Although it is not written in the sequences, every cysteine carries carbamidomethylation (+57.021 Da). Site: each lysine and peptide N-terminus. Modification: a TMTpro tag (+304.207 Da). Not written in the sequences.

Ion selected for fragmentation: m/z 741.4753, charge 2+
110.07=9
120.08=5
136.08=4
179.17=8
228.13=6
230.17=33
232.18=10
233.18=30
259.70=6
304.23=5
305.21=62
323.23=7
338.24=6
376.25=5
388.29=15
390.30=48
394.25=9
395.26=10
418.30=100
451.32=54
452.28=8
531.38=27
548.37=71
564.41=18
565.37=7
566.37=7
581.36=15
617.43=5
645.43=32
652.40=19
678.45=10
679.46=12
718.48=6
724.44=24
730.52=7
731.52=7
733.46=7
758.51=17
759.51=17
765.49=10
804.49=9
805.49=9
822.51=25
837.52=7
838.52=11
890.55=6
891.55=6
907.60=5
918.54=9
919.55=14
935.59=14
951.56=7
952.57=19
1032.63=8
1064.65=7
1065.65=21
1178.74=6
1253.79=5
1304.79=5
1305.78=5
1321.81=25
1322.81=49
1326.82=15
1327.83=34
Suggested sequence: IINICLK - 99%
Mods: only the fixed ones | Chemical formula: C55[13C]14H122N12[15N]4O16S | Theoretical neutral mass: 1480.9297 Da | Share of listed intensity explained: 40% | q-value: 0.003 | Organism: Homo sapiens | Measured neutral mass: 1480.936 Da | Peptide ends: one end was not made by the enzyme
Fragment assignments: 451.32 -> y1; 564.41 -> y2; 724.44 -> y3; 837.52 -> y4; 951.56 -> y5; 1064.65 -> y6; 418.30 -> b1; 531.38 -> b2; 645.43 -> b3; 758.51 -> b4; 918.54 -> b5; 390.30 -> a1; 617.43 -> a3; 730.52 -> a4; 890.55 -> a5; 305.21 -> whole tag; 891.55 -> a5 13C

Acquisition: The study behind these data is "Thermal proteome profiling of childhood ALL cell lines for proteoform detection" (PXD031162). Species of origin: Homo sapiens. Cells heated 3 min at 8 temperatures (41–63 °C), freeze-thaw lysis, soluble fraction digested with Lys-C/trypsin, TMTpro 16-plex labeled (two cell lines per set), HiRIEF fractionation (pI 3-10), nanoLC C18 on Q Exactive HF, DDA top5 HCD. Sample conditions: material: cells; health: childhood B cell precursor acute lymphoblastic leukemia; extract: soluble protein after heat treatment; fraction: 56. The peptides result from digestion with trypsin. The instrument was Q Exactive HF, and the fragmentation method was HCD.